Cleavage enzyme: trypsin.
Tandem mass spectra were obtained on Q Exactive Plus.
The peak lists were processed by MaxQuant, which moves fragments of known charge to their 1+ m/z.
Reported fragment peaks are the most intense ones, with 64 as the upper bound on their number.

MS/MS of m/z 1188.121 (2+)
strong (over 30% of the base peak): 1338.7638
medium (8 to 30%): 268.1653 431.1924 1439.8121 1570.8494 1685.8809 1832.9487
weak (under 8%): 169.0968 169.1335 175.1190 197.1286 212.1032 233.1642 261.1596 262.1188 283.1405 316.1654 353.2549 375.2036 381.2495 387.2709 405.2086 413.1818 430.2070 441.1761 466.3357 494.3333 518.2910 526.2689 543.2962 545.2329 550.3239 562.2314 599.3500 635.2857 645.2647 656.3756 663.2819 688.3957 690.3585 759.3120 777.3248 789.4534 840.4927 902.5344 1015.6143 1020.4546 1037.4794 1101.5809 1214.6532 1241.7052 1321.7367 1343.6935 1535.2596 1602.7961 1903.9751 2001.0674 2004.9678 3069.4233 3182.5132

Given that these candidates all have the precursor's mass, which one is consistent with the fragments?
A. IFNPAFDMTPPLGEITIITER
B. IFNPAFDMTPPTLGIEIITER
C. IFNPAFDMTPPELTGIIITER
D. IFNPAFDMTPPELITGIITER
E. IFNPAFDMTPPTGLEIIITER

Candidate D, IFNPAFDMTPPELITGIITER. In terms of matched b and y ions, the counts are 16 for A, 16 for B, 18 for C, 20 for D and 16 for E.

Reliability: 99%
Identified fragments: 175.1190 [y1+], 405.2086 [y3+], 518.2910 [y4+], 688.3957 [y6+], 789.4534 [y7+], 902.5344 [y8+], 1015.6143 [y9+], 1241.7052 [y11+], 1338.7638 [y12+], 1439.8121 [y13+], 1570.8494 [y14+], 1685.8809 [y15+], 1832.9487 [y16+], 1903.9751 [y17+], 2001.0674 [y18+], 261.1596 [b2+], 375.2036 [b3+], 543.2962 [b5+], 690.3585 [b6+], 1037.4794 [b9+], 1321.7367 [y12-NH3+], 526.2689 [b5-NH3+], 1020.4546 [b9-NH3+], 233.1642 [a2+], 169.0968 [int(PA)], 212.1032 [int(NP)], 262.1188 [int(FN)], 283.1405 [int(NPA)], 316.1654 [int(PAF)], 430.2070 [int(FNPA)], 431.1924 [int(PAFD)], 550.3239 [int(PPELI)], 562.2314 [int(PAFDM)], 663.2819 [int(PAFDMT)]